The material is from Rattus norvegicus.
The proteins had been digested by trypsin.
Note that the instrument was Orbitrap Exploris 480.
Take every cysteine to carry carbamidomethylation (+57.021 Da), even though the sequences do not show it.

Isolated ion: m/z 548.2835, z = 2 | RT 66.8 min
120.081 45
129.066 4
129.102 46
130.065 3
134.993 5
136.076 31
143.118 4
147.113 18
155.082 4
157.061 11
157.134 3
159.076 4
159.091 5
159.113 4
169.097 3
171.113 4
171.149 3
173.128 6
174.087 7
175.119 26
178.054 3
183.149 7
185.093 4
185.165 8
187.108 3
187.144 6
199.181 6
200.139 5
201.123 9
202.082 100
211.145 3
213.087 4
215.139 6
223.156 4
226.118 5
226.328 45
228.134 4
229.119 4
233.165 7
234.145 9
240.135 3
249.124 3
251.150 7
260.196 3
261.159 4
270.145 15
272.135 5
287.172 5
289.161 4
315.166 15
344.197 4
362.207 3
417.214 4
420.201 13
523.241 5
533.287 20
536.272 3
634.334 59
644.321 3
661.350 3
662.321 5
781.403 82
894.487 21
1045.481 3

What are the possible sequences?
1) SNIFTLMNR (0.99)

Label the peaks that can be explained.
202.082 b2
781.403 y6
634.334 y5
120.081 imm(F)
175.119 y1
894.487 y7
533.287 y4
315.166 b3
420.201 y3
174.087 a2
233.165 int(IF-CO)
187.144 int(TL-CO)
215.139 int(TL)
272.135 y2-NH3
200.139 int(NI-CO)
287.172 a3
261.159 int(IF)
289.161 y2
228.134 int(NI)
344.197 int(IFT-H2O)
362.207 int(IFT)
249.124 int(FT)